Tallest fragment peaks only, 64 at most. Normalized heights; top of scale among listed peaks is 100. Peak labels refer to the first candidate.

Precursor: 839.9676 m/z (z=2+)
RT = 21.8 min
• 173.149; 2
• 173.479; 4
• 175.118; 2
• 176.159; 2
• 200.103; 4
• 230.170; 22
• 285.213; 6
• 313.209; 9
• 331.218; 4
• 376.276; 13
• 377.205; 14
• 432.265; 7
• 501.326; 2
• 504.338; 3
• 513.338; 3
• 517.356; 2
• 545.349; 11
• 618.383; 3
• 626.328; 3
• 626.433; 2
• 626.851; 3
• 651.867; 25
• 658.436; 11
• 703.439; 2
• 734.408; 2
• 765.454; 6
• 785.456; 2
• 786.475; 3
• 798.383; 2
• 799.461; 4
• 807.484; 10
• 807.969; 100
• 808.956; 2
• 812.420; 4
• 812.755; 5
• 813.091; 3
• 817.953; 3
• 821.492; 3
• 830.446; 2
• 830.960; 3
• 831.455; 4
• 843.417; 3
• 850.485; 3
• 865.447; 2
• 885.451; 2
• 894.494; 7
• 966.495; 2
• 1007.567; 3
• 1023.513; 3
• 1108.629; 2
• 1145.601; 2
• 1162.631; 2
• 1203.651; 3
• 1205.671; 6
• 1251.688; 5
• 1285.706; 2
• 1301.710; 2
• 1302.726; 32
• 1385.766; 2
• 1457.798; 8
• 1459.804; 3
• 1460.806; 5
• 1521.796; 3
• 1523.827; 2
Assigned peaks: cleaved tag 230.170 | y1 376.276 | b1 377.205 | y2 504.338 | y3 618.383 | y9^2+ 651.867 | y4 765.454 | b5 785.456 | precursor-CH4SO^2+ 807.969 | precursor-H2O^2+ 830.960 | precursor-NH3^2+ 831.455 | b6-CH4SO 850.485 | y5 894.494 | y6 1007.567 | y7 1108.629 | y8 1205.671 | y9-NH3 1285.706 | y9 1302.726
Top hit: [TMT6plex]-M[Oxidation]PPTIEFNQK[TMT6plex]
Assignment confidence: 99%
Other candidates: none
PTMs: a TMT 6/10/11-plex tag on the N-terminus, oxidation on M1 and a TMT 6/10/11-plex tag on K10; Molecular formula: C70[13C]8H125N15[15N]2O21S; Theoretical neutral mass: 1677.9166 Da; Explained intensity: 58%; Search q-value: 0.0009; Source protein: Protein disulfide-isomerase (PDI, O48949); Residues: 261-270; Organism: Chlamydomonas reinhardtii; Order not shown by the fragments: none

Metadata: Species: Chlamydomonas reinhardtii. Digested with trypsin. Acquisition details: instrument Orbitrap Fusion, fragmentation HCD.